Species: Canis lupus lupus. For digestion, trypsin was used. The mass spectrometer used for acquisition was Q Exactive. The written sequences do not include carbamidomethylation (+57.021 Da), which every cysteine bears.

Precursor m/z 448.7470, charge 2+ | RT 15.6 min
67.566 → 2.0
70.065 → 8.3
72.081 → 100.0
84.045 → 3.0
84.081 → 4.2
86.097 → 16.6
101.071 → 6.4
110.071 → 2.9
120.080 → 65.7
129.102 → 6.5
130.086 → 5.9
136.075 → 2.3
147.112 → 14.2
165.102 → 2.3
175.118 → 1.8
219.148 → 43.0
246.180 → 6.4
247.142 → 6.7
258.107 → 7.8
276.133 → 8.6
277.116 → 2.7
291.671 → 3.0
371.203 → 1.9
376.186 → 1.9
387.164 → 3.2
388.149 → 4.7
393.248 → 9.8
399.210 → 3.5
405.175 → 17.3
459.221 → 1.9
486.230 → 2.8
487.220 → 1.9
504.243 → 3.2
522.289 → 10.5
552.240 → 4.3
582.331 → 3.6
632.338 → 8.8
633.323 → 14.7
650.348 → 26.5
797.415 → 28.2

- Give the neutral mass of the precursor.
  The neutral mass is 895.479 Da, from (m/z − 1.00728) × 2.

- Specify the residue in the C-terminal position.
  K, that is, lysine.

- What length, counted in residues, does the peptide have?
  7 amino acid residues.

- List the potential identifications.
  VFQEFVK
Match probability: 99%

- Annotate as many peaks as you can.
  147.112: y1
246.180: y2
393.248: y3
522.289: y4
650.348: y5
797.415: y6
399.210: y6++
247.142: b2
504.243: b4
129.102: y1-H2O
130.086: y1-NH3
632.338: y5-H2O
633.323: y5-NH3
486.230: b4-H2O
487.220: b4-NH3
219.148: a2
258.107: int QE
276.133: int FQ
277.116: int EF
376.186: int EFV
387.164: int FQE-H2O
405.175: int FQE
552.240: int FQEF
72.081: V immonium
84.045: E-H2O immonium
84.081: K-NH3 immonium
101.071: Q immonium
120.080: F immonium